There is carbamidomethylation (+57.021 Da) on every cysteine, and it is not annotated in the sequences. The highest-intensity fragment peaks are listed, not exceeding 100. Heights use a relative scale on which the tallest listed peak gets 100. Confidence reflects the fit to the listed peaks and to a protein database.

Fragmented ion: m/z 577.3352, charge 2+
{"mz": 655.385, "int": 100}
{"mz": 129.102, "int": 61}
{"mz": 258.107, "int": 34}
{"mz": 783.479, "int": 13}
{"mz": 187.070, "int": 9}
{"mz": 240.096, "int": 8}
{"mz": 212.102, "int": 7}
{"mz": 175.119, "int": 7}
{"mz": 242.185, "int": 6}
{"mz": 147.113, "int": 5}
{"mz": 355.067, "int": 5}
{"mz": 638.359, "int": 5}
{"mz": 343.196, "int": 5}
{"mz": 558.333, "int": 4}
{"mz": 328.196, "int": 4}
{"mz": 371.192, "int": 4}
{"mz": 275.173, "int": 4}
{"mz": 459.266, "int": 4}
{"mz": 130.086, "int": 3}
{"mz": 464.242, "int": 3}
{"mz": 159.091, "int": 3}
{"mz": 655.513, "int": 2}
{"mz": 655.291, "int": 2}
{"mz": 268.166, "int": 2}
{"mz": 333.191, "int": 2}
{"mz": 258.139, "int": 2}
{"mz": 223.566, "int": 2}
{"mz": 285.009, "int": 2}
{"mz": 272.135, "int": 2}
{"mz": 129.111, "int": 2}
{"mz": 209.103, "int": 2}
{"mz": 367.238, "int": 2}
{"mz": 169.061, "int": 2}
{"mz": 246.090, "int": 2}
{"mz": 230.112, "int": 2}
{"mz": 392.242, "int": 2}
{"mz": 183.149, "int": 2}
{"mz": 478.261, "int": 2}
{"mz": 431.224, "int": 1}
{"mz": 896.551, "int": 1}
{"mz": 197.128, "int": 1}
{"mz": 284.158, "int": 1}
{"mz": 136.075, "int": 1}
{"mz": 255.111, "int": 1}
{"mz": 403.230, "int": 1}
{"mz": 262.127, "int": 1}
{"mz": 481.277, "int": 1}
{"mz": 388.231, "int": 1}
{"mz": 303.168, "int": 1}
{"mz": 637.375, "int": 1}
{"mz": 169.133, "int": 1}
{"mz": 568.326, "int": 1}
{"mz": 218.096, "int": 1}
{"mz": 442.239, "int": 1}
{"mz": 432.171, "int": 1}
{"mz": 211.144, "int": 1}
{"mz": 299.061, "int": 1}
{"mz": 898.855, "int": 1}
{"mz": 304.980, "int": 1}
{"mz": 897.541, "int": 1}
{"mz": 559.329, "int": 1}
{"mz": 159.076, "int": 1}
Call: EGALKPVAVNR [0.99]
PTMs: none | Theoretical neutral mass: 1152.6615 Da | Measured neutral mass: 1152.656 Da | Order taken from the database: E1-G2, V9-N10
Fragment ions: {"129.111": "immonium R", "159.076": "a2", "169.061": "b2-H2O", "169.133": "internal-PV-CO", "175.119": "y1", "187.070": "b2", "197.128": "internal-PV", "230.112": "a3", "240.096": "b3-H2O", "242.185": "internal-LK", "258.107": "b3", "268.166": "internal-PVA", "272.135": "y2-NH3", "328.196": "y6^2", "343.196": "a4", "371.192": "b4", "388.231": "y3", "392.242": "y7^2", "442.239": "y4-NH3", "459.266": "y4", "481.277": "b5-H2O", "558.333": "y5", "568.326": "precursor-H2O^2", "638.359": "y6-NH3", "655.385": "y6", "783.479": "y7", "896.551": "y8"}

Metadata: Organism: Mus musculus. Sample details: material: male germ cells; fraction: fraction 3. Cleavage enzyme: trypsin. Instrument: Q Exactive HF (fragmentation by HCD).